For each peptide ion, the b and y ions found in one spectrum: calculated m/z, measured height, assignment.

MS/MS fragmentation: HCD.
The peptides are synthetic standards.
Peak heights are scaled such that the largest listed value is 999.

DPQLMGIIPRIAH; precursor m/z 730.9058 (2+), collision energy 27
156.077 619 y1
213.087 60 b2
227.114 60 y2
341.146 420 b3
454.230 689 b4
496.299 60 y4
585.270 320 b5
593.352 699 y5
624.866 120 y11++
642.292 160 b6
673.392 749 y12++
706.436 400 y6
755.376 300 b7
819.520 150 y7
868.460 230 b8
876.541 999 y8
1007.582 749 y9
1120.666 290 y10
1305.735 120 b12

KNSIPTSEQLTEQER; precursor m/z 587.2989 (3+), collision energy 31
175.119 80 y1
243.145 50 b2
270.661 20 b5++
304.162 60 y2
330.177 20 b3
331.659 60 y5++
388.201 10 y6++
429.222 30 b8++
432.220 220 y3
443.261 290 b4
452.230 20 y7++
493.251 40 b9++
540.314 10 b5
549.793 20 b10++
561.263 340 y4
641.362 100 b6
659.318 120 y11++
662.310 999 y5
728.394 90 b7
775.394 450 y6
857.436 130 b8
903.453 190 y7
985.495 220 b9
1032.496 40 y8
1098.579 30 b10
1119.528 50 y9
1220.575 20 y10

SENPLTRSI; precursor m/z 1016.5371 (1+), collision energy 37
217.082 559 b2
331.125 999 b3
428.178 549 b4
476.283 190 y4
686.420 420 y6
798.410 350 b7
800.462 719 y7

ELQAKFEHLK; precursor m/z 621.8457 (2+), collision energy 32
147.113 490 y1
243.134 210 b2
260.197 519 y2
371.193 320 b3
397.256 420 y3
401.235 40 y6++
436.753 80 y7++
442.230 110 b4
500.782 310 y8++
526.298 250 y4
548.793 120 b9++
557.324 340 y9++
570.325 20 b5
673.367 679 y5
717.393 70 b6
801.462 669 y6
846.436 170 b7
872.499 999 y7
1000.557 380 y8
1096.579 140 b9

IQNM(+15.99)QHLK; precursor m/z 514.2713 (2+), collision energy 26
147.113 170 y1
242.150 450 b2
260.197 130 y2
356.193 50 b3
384.677 30 b6++
393.700 70 y6++
397.256 70 y3
441.219 40 b7++
457.729 539 y7++
503.228 40 b4
525.314 60 y4
672.350 60 y5
768.346 110 b6
786.393 999 y6
881.430 150 b7
914.451 140 y7

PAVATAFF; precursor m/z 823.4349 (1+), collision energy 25
166.086 10 y1
169.097 60 b2
268.166 220 b3
313.155 70 y2
339.203 390 b4
384.192 20 y3
440.250 370 b5
485.239 60 y4
511.287 999 b6
556.277 90 y5
655.345 70 y6
658.356 899 b7

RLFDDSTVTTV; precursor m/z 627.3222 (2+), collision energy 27
118.086 70 y1
219.134 609 y2
320.182 170 y3
417.261 20 b3
418.201 40 b7++
467.735 30 b8++
518.259 190 b9++
532.288 80 b4
647.315 110 b5
734.347 100 b6
835.394 629 b7
934.463 999 b8
1035.510 529 b9
1136.558 70 b10

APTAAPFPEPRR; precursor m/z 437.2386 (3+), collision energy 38
169.097 400 b2
175.119 759 y1
214.640 320 y3++
270.145 210 b3
327.688 789 y5++
341.182 160 b4
401.222 290 y6++
428.273 490 y3
449.748 999 y7++
485.267 450 y8++
520.785 390 y9++
557.315 50 y4
571.309 579 y10++
619.836 20 y11++
654.368 699 y5
801.437 120 y6
898.489 210 y7
969.526 30 y8

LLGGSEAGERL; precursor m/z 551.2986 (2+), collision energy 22
227.175 390 b2
284.197 40 b3
288.203 20 y2
341.218 20 b4
428.250 20 b5
438.215 60 y9++
474.267 80 y4
485.751 70 b10++
494.757 140 y10++
545.304 80 y5
557.293 30 b6
628.330 30 b7
674.347 60 y6
761.379 50 y7
818.400 70 y8
875.422 999 y9
988.506 70 y10

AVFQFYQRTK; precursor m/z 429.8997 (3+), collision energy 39
147.113 729 y1
171.113 430 b2
248.160 70 y2
348.195 40 y5++
404.262 190 y3
421.730 30 y6++
532.320 480 y4
695.383 769 y5
842.452 999 y6
970.510 160 y7

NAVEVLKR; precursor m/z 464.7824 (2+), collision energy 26
175.119 110 y1
186.087 500 b2
285.156 420 b3
303.214 70 y2
322.708 40 y5++
372.242 529 y6++
407.761 310 y7++
414.198 100 b4
416.298 150 y3
513.267 40 b5
515.366 270 y4
644.409 999 y5
743.477 669 y6
814.515 40 y7

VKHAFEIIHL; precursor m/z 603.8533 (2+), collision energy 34
132.102 30 y1
228.171 130 b2
269.161 999 y2
382.245 140 y3
413.235 30 b7++
436.267 50 b4
490.272 649 y8++
495.329 50 y4
538.306 70 b9++
554.319 70 y9++
583.335 20 b5
624.372 40 y5
712.378 160 b6
771.440 160 y6
825.462 140 b7
842.477 210 y7
938.546 110 b8
979.536 150 y8